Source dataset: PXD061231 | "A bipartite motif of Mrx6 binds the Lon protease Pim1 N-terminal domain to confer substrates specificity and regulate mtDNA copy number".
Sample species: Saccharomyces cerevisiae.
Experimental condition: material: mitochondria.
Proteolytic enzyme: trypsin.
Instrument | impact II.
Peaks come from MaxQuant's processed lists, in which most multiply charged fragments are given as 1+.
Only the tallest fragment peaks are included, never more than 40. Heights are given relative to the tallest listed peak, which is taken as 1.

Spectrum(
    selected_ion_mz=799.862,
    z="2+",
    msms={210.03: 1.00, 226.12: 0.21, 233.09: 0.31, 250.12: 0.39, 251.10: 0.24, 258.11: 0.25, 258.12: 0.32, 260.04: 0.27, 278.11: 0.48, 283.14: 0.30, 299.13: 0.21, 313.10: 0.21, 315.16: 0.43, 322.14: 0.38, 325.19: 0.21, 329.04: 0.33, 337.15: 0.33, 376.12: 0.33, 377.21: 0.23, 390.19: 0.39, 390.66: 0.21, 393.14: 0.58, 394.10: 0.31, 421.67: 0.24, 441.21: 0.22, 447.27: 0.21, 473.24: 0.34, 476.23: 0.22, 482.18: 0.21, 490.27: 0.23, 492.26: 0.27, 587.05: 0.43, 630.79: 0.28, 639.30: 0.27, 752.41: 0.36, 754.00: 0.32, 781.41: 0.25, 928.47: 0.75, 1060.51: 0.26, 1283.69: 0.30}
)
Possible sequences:
1) NYDFMFSGFPFAR (confidence 0.90)
PTMs: none; Chemical formula: C77H99N17O19S; Intensity explained: 25%; Bond coverage: 5 of 12; From protein: DNA topoisomerase 3 (TOP3, P13099); Order not shown by the fragments: N1-Y2, F4-M5, S7-F9, P10-R13
Marked peaks: 490.27 = y4, 781.41 = y7, 928.47 = y8, 278.11 = b2, 393.14 = b3, 473.24 = y4-NH3, 376.12 = b3-NH3, 250.12 = a2